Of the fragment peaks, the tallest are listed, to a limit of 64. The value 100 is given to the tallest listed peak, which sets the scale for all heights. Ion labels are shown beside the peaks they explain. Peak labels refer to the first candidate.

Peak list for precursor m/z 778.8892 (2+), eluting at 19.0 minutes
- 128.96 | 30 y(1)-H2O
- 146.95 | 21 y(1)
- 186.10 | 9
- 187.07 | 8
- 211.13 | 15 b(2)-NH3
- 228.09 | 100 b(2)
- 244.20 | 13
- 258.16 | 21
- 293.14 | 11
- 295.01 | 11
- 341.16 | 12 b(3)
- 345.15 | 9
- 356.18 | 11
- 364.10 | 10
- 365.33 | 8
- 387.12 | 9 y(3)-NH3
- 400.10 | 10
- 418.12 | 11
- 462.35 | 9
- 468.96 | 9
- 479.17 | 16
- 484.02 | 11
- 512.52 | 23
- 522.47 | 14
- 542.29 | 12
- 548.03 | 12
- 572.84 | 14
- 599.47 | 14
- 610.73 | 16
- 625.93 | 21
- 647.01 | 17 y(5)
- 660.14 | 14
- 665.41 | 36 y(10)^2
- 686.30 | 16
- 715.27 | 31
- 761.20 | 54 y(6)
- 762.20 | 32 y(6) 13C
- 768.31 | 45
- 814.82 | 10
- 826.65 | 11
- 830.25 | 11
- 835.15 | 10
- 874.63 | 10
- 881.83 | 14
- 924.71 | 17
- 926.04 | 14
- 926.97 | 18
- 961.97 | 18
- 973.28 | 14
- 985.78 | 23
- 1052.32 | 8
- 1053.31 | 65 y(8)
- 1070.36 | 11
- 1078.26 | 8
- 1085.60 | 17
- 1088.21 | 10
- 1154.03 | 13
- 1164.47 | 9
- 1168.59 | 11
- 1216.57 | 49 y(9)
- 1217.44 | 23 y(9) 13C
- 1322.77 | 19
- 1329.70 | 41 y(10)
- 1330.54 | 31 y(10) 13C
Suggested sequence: VQIYEYNENTRK (99%)
PTMs: none; Molecular formula: C68H105N19O23; Share of listed intensity explained: 44%; Order not shown by the fragments: V1-Q2, E5-Y6, E8-R11

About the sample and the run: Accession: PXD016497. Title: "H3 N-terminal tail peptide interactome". Origin (species): Xenopus laevis. Sample conditions: material: egg extract; extract: biotinylated H3.3 N-terminal tail peptide pull-down, streptavidin beads. Enzyme: trypsin. MS instrument: Orbitrap Fusion | fragmentation: HCD. The fragment scans are low resolution (about ±0.5 m/z).